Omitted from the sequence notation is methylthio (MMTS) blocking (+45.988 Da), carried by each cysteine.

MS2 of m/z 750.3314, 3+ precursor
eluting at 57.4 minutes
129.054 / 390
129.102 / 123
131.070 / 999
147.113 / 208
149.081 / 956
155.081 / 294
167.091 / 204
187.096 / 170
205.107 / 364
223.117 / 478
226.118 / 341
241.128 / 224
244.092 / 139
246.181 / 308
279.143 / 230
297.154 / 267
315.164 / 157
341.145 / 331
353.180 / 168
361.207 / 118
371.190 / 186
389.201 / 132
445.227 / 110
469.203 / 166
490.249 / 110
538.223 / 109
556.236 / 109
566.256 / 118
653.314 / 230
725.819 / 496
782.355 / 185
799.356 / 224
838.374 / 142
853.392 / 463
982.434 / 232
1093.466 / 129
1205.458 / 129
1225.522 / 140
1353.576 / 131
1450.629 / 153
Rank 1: SSSSGPAPGAPGADQEAEYEDVK [0.99]
Theoretical neutral mass: 2247.9768 Da | Precursor mass error: -2.0 ppm | Intensity explained: 47% | Bond coverage: 12 of 22 | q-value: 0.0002 | Taxon: Marchantia polymorpha | Observed mass: 2247.972 Da | Residues whose order the peaks leave open: S1-A7, P8-A10, G12-A13, D14-Q15
Labelled peaks:
129.054 / 390 "?"
129.102 / 123 "y1-H2O"
131.070 / 999 "?"
147.113 / 208 "y1"
149.081 / 956 "?"
155.081 / 294 "?"
167.091 / 204 "?"
187.096 / 170 "?"
205.107 / 364 "?"
223.117 / 478 "?"
226.118 / 341 "internal GPA"
241.128 / 224 "?"
244.092 / 139 "b3-H2O"
246.181 / 308 "y2"
279.143 / 230 "?"
297.154 / 267 "internal APGA"
315.164 / 157 "?"
341.145 / 331 "internal PGAD"
353.180 / 168 "?"
361.207 / 118 "y3"
371.190 / 186 "?"
389.201 / 132 "?"
445.227 / 110 "?"
469.203 / 166 "internal PGADQ"
490.249 / 110 "y4"
538.223 / 109 "?"
556.236 / 109 "b7-H2O"
566.256 / 118 "?"
653.314 / 230 "y5"
725.819 / 496 "y13²⁺"
782.355 / 185 "y6"
799.356 / 224 "b10"
838.374 / 142 "y16²⁺"
853.392 / 463 "y7"
982.434 / 232 "y8"
1093.466 / 129 "y9-NH3"
1205.458 / 129 "?"
1225.522 / 140 "y10"
1353.576 / 131 "y12"
1450.629 / 153 "y13"

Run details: organism=Marchantia polymorpha. Protease: trypsin. Which instrument and fragmentation? Orbitrap Exploris 480 and HCD.